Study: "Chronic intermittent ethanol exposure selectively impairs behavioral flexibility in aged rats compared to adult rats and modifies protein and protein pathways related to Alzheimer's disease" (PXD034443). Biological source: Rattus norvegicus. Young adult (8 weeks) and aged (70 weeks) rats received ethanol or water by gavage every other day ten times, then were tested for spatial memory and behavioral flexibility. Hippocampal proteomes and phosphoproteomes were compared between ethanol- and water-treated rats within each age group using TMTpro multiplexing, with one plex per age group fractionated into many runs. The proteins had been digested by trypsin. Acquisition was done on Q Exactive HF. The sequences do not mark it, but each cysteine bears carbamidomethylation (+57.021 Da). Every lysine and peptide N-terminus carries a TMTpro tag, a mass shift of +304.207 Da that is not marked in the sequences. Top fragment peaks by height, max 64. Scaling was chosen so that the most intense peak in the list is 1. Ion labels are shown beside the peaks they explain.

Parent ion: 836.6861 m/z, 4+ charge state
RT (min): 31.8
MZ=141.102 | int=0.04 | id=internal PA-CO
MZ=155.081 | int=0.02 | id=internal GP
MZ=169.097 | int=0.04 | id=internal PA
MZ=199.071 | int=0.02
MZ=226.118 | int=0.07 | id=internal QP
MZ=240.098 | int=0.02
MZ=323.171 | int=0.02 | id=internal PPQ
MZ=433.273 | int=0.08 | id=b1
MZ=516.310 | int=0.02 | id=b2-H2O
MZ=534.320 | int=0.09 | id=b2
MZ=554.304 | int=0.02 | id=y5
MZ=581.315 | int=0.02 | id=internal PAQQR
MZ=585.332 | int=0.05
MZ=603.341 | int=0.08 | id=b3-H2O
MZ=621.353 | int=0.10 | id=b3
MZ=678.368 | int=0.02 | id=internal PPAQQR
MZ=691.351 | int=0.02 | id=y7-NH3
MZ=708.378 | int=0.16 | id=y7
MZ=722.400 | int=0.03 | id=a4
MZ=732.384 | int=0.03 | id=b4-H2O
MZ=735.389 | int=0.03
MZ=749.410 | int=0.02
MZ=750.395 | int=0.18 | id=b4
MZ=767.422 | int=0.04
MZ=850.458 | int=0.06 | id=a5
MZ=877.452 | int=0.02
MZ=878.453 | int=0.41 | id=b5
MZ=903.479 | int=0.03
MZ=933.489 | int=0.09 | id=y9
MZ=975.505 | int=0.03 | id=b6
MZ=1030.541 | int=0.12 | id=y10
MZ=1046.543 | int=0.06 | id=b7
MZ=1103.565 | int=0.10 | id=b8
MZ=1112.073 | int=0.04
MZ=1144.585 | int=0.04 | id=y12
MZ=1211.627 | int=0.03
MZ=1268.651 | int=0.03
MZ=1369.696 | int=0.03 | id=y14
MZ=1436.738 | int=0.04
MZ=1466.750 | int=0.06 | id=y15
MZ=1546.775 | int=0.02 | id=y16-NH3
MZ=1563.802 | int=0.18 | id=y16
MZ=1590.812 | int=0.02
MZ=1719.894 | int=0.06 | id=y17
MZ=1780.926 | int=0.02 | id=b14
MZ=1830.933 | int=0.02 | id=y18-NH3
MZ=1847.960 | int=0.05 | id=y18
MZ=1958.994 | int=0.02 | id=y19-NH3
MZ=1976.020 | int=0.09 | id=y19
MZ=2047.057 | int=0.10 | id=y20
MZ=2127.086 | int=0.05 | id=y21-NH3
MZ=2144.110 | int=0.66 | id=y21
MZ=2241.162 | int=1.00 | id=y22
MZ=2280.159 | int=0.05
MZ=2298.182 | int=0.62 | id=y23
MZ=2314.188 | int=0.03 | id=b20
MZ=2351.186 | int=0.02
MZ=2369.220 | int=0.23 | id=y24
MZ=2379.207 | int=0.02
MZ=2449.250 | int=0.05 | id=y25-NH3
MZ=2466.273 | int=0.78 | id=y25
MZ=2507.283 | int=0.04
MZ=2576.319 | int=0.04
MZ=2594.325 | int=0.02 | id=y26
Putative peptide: QTSQ(+0.98)QPAGPPAQQRPPPQGGPPQPGPGPQR
Match confidence: 0.90
Other possibilities: QTSQQ(+0.98)PAGPPAQQRPPPQGGPPQPGPGPQR, probability 0.05
The doubt is over which residue is modified.
Chemical formula: C138[13C]7H228N44[15N]2O45
Calculated mass: 3342.7142 Da
Cleavages seen: 21 of 29
From protein: Synapsin-1 (Syn1, P09951)
Taxon: Rattus norvegicus
Observed mass: 3342.715 Da
Order not fixed by the main ion series: P17-Q18, P22-Q23, P24-G25, P26-R30